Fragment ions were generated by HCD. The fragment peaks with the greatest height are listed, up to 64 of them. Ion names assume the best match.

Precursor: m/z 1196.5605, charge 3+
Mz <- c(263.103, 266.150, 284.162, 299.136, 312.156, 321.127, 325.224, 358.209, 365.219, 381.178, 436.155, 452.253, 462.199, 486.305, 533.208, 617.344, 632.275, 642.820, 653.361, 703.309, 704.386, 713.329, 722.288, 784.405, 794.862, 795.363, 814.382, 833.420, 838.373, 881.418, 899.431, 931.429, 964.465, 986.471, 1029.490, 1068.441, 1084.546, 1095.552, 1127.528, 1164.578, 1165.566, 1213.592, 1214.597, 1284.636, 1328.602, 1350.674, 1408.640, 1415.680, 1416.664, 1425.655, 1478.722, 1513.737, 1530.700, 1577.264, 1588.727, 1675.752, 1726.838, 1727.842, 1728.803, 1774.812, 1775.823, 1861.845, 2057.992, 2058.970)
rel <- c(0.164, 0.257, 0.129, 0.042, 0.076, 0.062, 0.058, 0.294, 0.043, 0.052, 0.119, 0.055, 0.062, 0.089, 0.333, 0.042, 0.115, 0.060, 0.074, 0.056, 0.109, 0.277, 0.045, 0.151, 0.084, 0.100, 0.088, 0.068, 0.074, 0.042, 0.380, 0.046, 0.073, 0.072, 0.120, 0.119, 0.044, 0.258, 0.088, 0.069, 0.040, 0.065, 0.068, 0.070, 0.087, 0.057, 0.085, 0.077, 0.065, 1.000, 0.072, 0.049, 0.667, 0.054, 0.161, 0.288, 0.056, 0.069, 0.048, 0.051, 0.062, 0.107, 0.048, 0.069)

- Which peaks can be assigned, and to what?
  358.209 y3 +PNK; 486.305 y4 +K; 617.344 y5 +M; 704.386 y6 +S; 833.420 y7 +E; 964.465 y8 +M; 1127.528 y9 +Y; 1328.602 y11 +SN; 1425.655 y12 +P; 713.329 y12++; 1588.727 y13 +Y; 794.862 y13++; 1675.752 y14 +S; 838.373 y14++; 1774.812 y15 +V; 1861.845 y16 +S; 931.429 y16++; 2057.992 y18 +PV; 1029.490 y18++; 1478.722 y26++; 321.127 b2 +(+42.01)-MF; 436.155 b3 +D; 533.208 b4 +P; 632.275 b5 +V; 1084.546 b9; 1213.592 b10 +E; 1284.636 b11 +A; 642.820 b11++; 1415.680 b12 +M; 1530.700 b13 +D; 814.382 b14++ +P; 1726.838 b15 +V; 1408.640 y12-NH3; 263.103 internal FD; 266.150 internal PVS-H2O; 284.162 internal PVS; 299.136 internal PSN; 312.156 internal DPV; 325.224 internal PVK; 462.199 internal YPSN; 653.361 internal PVKQEA; 722.288 internal PSNYME; 795.363 y13++ M+1; 1214.597 b10 M+1; 1727.842 b15 M+1; 1775.823 y15 M+1

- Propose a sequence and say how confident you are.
  (+42.01)-MFDPVPVKQEAMDPVSVSYPSNYMESMKPNK
Confidence: high

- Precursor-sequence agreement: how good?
  Using the theoretical m/z of 1196.5570, one obtains an error of +2.9 ppm.